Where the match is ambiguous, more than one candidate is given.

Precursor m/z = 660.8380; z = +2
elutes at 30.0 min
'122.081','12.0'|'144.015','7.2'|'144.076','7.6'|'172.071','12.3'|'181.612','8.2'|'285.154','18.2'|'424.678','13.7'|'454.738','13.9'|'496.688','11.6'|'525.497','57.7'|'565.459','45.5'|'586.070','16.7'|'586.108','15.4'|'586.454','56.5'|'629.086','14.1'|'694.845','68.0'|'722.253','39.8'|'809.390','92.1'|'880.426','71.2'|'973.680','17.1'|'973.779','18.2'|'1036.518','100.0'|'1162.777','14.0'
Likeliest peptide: NGLGVAPFQFDR (90%)
PTMs: none
Monoisotopic mass: 1319.6622 Da
Share of listed intensity explained: 41%
Ion assignments:
'122.081','12.0' unknown|'144.015','7.2' unknown|'144.076','7.6' a2|'172.071','12.3' b2|'181.612','8.2' unknown|'285.154','18.2' b3|'424.678','13.7' unknown|'454.738','13.9' unknown|'496.688','11.6' unknown|'525.497','57.7' unknown|'565.459','45.5' unknown|'586.070','16.7' unknown|'586.108','15.4' unknown|'586.454','56.5' unknown|'629.086','14.1' unknown|'694.845','68.0' unknown|'722.253','39.8' unknown|'809.390','92.1' y6|'880.426','71.2' y7|'973.680','17.1' unknown|'973.779','18.2' unknown|'1036.518','100.0' y9|'1162.777','14.0' unknown

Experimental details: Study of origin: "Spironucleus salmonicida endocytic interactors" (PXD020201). This one is from Spironucleus salmonicida. Conditions of this sample: extract: native anti-HA co-immunoprecipitation eluate. The digesting enzyme was trypsin. The experiment used Orbitrap Fusion Lumos as its mass spectrometer.